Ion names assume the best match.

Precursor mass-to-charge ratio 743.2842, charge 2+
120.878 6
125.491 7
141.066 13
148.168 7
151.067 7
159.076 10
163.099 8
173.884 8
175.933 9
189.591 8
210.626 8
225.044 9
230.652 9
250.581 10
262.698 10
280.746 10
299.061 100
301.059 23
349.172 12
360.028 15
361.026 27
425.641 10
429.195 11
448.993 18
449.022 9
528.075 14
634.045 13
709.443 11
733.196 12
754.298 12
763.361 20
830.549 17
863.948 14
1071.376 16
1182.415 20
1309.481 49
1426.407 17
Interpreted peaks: 349.17 y3 | 1071.38 y9 | 159.08 b2 | 1182.42 y10-NH3 | 1309.48 y11-H2O | 141.07 b2-H2O
Best hit: GTQQDDDDDFSDK (very likely, 90%)
Mods: none | Elemental formula: C58H84N16O30 | Calculated mass: 1484.5539 Da | Mass error: -0.1 ppm | Matched intensity: 21% | Bond coverage: 3 of 12 | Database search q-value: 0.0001 | Measured neutral mass: 1484.554 Da

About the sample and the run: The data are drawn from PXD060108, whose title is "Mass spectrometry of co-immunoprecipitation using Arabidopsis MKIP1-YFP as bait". Organism: Arabidopsis thaliana. The proteins were cleaved with trypsin. Tandem mass spectra were obtained on Q Exactive. Fragments with a clear isotope pattern were recalculated as singly charged ions.